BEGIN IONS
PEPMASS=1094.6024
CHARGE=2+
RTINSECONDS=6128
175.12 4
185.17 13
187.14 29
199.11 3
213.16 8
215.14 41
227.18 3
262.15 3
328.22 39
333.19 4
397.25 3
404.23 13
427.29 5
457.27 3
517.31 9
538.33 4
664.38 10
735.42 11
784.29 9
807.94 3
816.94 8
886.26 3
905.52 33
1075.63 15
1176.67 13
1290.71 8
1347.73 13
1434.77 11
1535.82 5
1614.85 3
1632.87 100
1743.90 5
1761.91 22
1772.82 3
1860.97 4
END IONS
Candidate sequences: {"TILVEPTSGNTGIGLAFIAASR": "99%"}
Mass error: +0.1 ppm
Explained intensity: 95%
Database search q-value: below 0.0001
Protein match: Cysteine synthase (KK1_032004, A0A151RV53)
Neutral mass: 2187.190 Da
Annotated peaks:
y1: 175.12
internal LV-CO: 185.17
a2: 187.14
internal PT: 199.11
internal LV: 213.16
b2: 215.14
internal IL: 227.18
y2: 262.15
b3: 328.22
y3: 333.19
y4: 404.23
b4: 427.29
y5: 517.31
y6: 664.38
y7: 735.42
y17-H2O++: 807.94
y17++: 816.94
y9: 905.52
y11: 1075.63
y12: 1176.67
y13: 1290.71
y14: 1347.73
y15: 1434.77
y16: 1535.82
y17-H2O: 1614.85
y17: 1632.87
y18-H2O: 1743.90
y18: 1761.91
y19: 1860.97

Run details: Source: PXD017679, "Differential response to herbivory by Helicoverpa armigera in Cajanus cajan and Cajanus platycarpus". Species of origin: Cajanus cajan. The peptides come from proteins digested with trypsin. Recorded on Q Exactive HF.